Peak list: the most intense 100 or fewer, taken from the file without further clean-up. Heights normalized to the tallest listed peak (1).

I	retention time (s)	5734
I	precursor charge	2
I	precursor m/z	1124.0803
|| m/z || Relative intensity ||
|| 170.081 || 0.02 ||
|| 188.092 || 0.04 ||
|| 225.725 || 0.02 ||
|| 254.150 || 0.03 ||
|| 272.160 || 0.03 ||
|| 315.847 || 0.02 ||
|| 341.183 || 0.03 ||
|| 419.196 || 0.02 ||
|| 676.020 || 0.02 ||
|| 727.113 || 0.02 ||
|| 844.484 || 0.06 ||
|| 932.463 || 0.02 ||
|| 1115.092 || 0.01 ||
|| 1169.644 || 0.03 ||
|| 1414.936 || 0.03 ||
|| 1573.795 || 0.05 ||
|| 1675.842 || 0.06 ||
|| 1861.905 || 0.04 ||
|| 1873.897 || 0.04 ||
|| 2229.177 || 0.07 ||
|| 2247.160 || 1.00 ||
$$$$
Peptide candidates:
- IGTISTTGEMSPLDAREDLIK (prob. 60%)
- something else (prob. 40%)
Precursor neutral mass: 2246.146 Da
What each peak is:
y7+	844.484
y10+	1169.644
y14+	1573.795
b3+	272.160
b3-H2O+	254.150
precursor-H2O++	1115.092
precursor+	2247.160

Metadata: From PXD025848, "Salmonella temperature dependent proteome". The analysed material came from Salmonella enterica subsp. enterica serovar Typhimurium str. 14028S. The study examines how Salmonella Typhimurium adapts its proteome to growth outside the host, combining nutrient-rich (LB) or minimal (PCN) medium with growth temperatures from 8 °C to 37 °C. Whole-cell lysates of wild-type cultures at late-log phase were analysed by label-free quantification, with three biological replicates per condition. Each lower temperature was compared with 37 °C in the same medium. Sample details: strain: 14028s (NCTC 12023); genotype: wild type; material: whole cell lysate; treatment: growth temperature 20 °C; medium: LB medium. Digestion of the proteins employed trypsin. Spectrometer: Q Exactive.